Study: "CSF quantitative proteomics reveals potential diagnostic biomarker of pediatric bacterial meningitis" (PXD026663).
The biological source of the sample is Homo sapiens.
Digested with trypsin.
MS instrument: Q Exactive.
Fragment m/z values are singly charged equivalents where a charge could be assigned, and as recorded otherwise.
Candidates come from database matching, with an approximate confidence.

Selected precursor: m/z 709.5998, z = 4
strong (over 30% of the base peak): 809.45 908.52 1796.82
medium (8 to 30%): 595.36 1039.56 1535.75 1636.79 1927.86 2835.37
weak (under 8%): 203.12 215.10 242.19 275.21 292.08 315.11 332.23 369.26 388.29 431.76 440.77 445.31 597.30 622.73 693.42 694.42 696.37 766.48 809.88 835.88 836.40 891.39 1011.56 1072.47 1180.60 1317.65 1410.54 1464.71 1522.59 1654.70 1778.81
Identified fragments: {"VD internal": 215.10, "MC(cam) internal": 292.08, "y2": 332.23, "b3": 369.26, "y3": 445.31, "b5": 595.36, "y5": 693.42, "b6": 694.42, "b7": 809.45, "b8": 908.52, "a9": 1011.56, "b9": 1039.56, "y10": 1317.65, "y11": 1464.71, "y12": 1535.75, "y13": 1636.79, "y14-18": 1778.81, "y14": 1796.82, "y15": 1927.86, "p": 2835.37}
What it could be:
1. LVRPEVDVMC(cam)TAFHDNEETFLK(cam)K	60%
2. LVRPEVDVMC(cam)TAFHDNEETFLKK(cam)	5%
Positional isomers that this scan does not fully resolve.
Neutral mass: 2834.370 Da